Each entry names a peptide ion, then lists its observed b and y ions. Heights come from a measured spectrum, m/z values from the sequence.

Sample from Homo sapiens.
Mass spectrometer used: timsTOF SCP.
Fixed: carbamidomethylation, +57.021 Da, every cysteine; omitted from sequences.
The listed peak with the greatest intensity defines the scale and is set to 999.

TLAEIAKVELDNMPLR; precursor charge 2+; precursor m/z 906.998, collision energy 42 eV
215.14 (445)[b2] 286.18 (643)[b3] 385.26 (702)[y3] 415.22 (999)[b4]
516.30 (228)[y4] 528.30 (939)[b5] 599.34 (119)[b6] 630.34 (583)[y5]
745.37 (554)[y6] 826.50 (89)[b8] 858.45 (396)[y7] 955.55 (504)[b9]
987.49 (366)[y8] 1086.56 (445)[y9] 1214.66 (841)[y10] 1285.69 (475)[y11]

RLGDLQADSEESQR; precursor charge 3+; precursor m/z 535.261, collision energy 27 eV
270.19 (343)[b2] 278.17 (383)[b5(2+)] 303.18 (302)[y2] 342.20 (488)[b6(2+)]
368.17 (447)[y6(2+)] 377.71 (598)[b7(2+)] 390.21 (308)[y3] 442.24 (999)[b4]
519.25 (500)[y4] 555.32 (859)[b5] 648.29 (343)[y5] 683.38 (325)[b6]
735.33 (64)[y6] 754.42 (558)[b7] 850.35 (215)[y7] 869.45 (238)[b8]
921.39 (407)[y8] 956.48 (337)[b9]

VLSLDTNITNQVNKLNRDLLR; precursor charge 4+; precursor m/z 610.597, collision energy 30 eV
213.16 (760)[b2] 300.19 (554)[b3] 401.29 (445)[y3] 516.31 (98)[y4]
528.30 (836)[b5] 571.34 (521)[y9(2+)] 620.88 (706)[y10(2+)] 629.35 (206)[b6]
741.93 (999)[y12(2+)] 792.45 (836)[y13(2+)] 848.99 (782)[y14(2+)] 906.02 (543)[y15(2+)]
1014.05 (760)[y17(2+)]

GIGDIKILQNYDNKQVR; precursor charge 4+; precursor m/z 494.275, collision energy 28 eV
380.21 (380)[y6(2+)] 402.25 (999)[y3] 518.76 (326)[y8(2+)] 530.34 (300)[y4]
582.79 (606)[y9(2+)] 639.33 (413)[y10(2+)] 644.38 (613)[y5] 695.88 (386)[y11(2+)]
697.42 (280)[b7] 759.41 (386)[y6] 759.92 (313)[y12(2+)] 922.47 (306)[y7]
1036.52 (360)[y8]

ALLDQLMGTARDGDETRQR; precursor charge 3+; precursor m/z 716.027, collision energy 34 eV
280.67 (461)[y4(2+)] 298.21 (330)[b3] 303.18 (692)[y2] 345.19 (891)[y5(2+)]
402.70 (546)[y6(2+)] 413.24 (500)[b4] 431.21 (446)[y7(2+)] 459.28 (200)[y3]
541.30 (453)[b5] 560.33 (184)[y4] 602.29 (315)[y10(2+)] 652.82 (922)[y11(2+)]
654.38 (469)[b6] 681.33 (999)[y12(2+)] 689.37 (377)[y5] 746.85 (768)[y13(2+)]
803.39 (500)[y14(2+)] 804.40 (323)[y6] 842.44 (254)[b8] 844.40 (192)[b16(2+)]
861.42 (430)[y7] 867.42 (669)[y15(2+)] 922.45 (230)[b17(2+)] 924.93 (400)[y16(2+)]
943.49 (138)[b9] 981.48 (538)[y17(2+)] 1342.68 (315)[b13]

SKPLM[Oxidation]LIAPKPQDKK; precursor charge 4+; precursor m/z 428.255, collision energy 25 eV
275.21 (387)[y2] 400.24 (524)[b7(2+)] 420.75 (362)[y7(2+)] 426.27 (524)[b4]
456.27 (999)[y8(2+)] 512.81 (256)[y9(2+)] 518.29 (362)[y4] 573.31 (481)[b5]
615.35 (437)[y5] 743.44 (331)[y6] 840.49 (150)[y7]

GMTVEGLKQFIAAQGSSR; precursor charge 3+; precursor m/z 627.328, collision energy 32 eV
262.15 (188)[y2] 290.12 (375)[b3] 349.18 (50)[y3] 389.19 (568)[b4]
406.20 (237)[y4] 534.26 (193)[y5] 546.28 (381)[b10(2+)] 575.25 (270)[b6]
602.82 (260)[b11(2+)] 605.30 (315)[y6] 638.34 (287)[b12(2+)] 673.86 (359)[b13(2+)]
676.34 (999)[y7] 681.88 (309)[y13(2+)] 688.33 (204)[b7] 737.89 (568)[b14(2+)]
746.40 (464)[y14(2+)] 766.40 (138)[b15(2+)] 789.42 (171)[y8] 936.49 (177)[y9]
944.49 (66)[b9] 1064.55 (298)[y10] 1192.64 (110)[y11]

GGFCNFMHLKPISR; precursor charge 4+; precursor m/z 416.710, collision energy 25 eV
236.65 (596)[y4(2+)] 262.12 (361)[b3] 262.15 (301)[y2] 357.24 (523)[y6(2+)]
375.24 (475)[y3] 422.15 (301)[b4] 425.77 (541)[y7(2+)] 472.29 (999)[y4]
491.29 (746)[y8(2+)] 536.19 (319)[b5] 564.82 (855)[y9(2+)] 600.38 (867)[y5]
621.84 (559)[y10(2+)] 701.84 (60)[b12(2+)] 701.86 (385)[y11(2+)] 713.47 (421)[y6]
850.53 (445)[y7] 981.57 (379)[y8]

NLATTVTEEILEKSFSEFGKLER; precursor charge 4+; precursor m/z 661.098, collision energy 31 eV
228.13 (949)[b2] 299.17 (959)[b3] 301.68 (999)[y5(2+)] 304.16 (484)[y2]
375.22 (767)[y6(2+)] 400.22 (969)[b4] 417.25 (394)[y3] 483.26 (262)[y8(2+)]
545.34 (474)[y4] 556.79 (404)[y9(2+)] 600.31 (596)[y10(2+)] 600.34 (232)[b6]
602.36 (424)[y5] 728.88 (323)[y12(2+)] 749.43 (333)[y6] 785.42 (585)[y13(2+)]
830.43 (394)[b8] 841.96 (605)[y14(2+)] 878.47 (313)[y7] 906.48 (555)[y15(2+)]
965.51 (444)[y8] 971.00 (596)[y16(2+)] 1021.53 (333)[y17(2+)] 1112.57 (363)[y9]
1121.58 (757)[y19(2+)] 1199.61 (212)[y10]